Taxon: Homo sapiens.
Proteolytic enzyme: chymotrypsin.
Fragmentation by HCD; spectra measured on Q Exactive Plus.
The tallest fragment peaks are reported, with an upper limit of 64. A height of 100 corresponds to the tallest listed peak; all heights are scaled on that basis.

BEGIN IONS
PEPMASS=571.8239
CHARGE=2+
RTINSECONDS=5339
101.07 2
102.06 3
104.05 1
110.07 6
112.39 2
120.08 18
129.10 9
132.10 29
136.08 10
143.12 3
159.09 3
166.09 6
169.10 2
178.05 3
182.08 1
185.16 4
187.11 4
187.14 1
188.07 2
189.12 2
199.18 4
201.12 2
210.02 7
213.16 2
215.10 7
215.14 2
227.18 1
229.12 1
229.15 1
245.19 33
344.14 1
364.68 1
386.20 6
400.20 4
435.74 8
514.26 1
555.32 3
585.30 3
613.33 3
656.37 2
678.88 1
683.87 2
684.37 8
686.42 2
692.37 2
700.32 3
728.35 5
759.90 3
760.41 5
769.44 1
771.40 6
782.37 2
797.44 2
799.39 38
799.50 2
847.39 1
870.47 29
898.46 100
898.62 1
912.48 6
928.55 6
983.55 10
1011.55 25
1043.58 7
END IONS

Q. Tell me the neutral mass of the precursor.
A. 1141.633 Da, obtained as 2 × (m/z − 1.00728).

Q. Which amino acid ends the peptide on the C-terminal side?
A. Leucine or isoleucine, symbol L/I.

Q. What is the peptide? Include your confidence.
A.
1. VDELRDAVLL (prob. 99%)

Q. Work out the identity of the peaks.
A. 898.46 = b8 | 799.39 = b7 | 245.19 = y2 | 870.47 = a8 | 132.10 = y1 | 1011.55 = b9 | 983.55 = a9 | 215.10 = b2 | 1043.58 = y9 | 928.55 = y8 | 771.40 = a7 | 728.35 = b6 | 187.11 = a2 | 185.16 = int VL-28 | 400.20 = b7(2+) | 102.06 = imm. E | 613.33 = b5 | 213.16 = int VL | 799.50 = y7 | 782.37 = b7-17 | 686.42 = y6 | 514.26 = int DELR | 364.68 = b6(2+) | 227.18 = y2-18 | 344.14 = b3

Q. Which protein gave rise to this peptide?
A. ADP-ribosylation factor 4 (ARF4, P18085), residues 113 to 122.